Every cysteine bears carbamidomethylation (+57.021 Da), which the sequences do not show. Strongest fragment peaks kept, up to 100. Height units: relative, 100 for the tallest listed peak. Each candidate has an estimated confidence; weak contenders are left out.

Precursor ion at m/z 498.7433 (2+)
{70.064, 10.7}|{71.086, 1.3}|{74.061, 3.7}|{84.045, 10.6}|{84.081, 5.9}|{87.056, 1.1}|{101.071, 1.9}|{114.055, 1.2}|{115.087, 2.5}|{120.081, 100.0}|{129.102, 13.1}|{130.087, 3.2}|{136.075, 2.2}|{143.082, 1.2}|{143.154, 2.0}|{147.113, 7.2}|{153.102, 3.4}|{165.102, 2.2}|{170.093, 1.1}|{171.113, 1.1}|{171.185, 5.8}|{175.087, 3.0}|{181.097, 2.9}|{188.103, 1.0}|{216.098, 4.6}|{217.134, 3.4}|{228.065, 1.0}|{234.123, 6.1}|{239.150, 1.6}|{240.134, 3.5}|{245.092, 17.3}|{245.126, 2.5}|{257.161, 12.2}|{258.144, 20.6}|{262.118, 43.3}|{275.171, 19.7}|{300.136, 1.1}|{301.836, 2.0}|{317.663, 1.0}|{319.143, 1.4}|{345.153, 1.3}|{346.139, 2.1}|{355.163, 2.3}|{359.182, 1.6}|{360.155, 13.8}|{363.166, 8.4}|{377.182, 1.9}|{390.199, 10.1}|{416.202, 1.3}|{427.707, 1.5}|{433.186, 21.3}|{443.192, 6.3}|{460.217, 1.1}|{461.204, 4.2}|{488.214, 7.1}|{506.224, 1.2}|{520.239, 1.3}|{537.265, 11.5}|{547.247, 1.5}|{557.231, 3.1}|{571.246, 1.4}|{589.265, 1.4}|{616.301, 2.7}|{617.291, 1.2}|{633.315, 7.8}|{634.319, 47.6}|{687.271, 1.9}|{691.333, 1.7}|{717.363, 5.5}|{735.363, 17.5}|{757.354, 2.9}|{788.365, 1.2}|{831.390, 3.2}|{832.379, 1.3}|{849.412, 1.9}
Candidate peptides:
* FNTPFDQK - 0.99
PTMs: none
Elemental formula: C46H65N11O14
Mass error: +0.8 ppm
Matched intensity: 82%
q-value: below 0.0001
Protein match: GH16 domain-containing protein (SMACR_09536, A0A8S8ZFP8)
Protein positions: 392-399
Order not fixed by the main ion series: none
Annotated peaks:
m/z 120.081: F immonium
m/z 634.319: y5
m/z 262.118: b2
m/z 258.144: y2-NH3
m/z 275.171: y2
m/z 735.363: y6
m/z 245.092: b2-NH3
m/z 360.155: internal PFD
m/z 129.102: y1-H2O
m/z 257.161: y2-H2O
m/z 537.265: y4
m/z 70.064: P immonium
m/z 84.045: Q-NH3 immonium
m/z 390.199: y3
m/z 363.166: b3
m/z 147.113: y1
m/z 488.214: internal PFDQ
m/z 443.192: b4-NH3
m/z 234.123: a2
m/z 84.081: K-NH3 immonium
m/z 717.363: y6-H2O
m/z 216.098: internal NT
m/z 461.204: internal TPFD
m/z 74.061: T immonium
m/z 217.134: internal PF-CO
m/z 130.087: y1-NH3
m/z 831.390: y7-H2O
m/z 245.126: internal PF
m/z 346.139: b3-NH3
m/z 849.412: y7
m/z 101.071: Q immonium
m/z 359.182: y6-H2O++
m/z 345.153: b3-H2O
m/z 520.239: y4-NH3
m/z 416.202: y7-H2O++
m/z 617.291: y5-NH3
m/z 460.217: b4
m/z 87.056: N immonium
m/z 188.103: internal NT-CO
m/z 317.663: y5++

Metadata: Organism(s): Sordaria macrospora. Experimental condition: strain: R19027 (wild type); genotype: wild type; genome: PRJNA391581; material: mycelium; time: 7 days; medium: BMM liquid medium; method: trypsin digestion, pH 8. Protease: trypsin.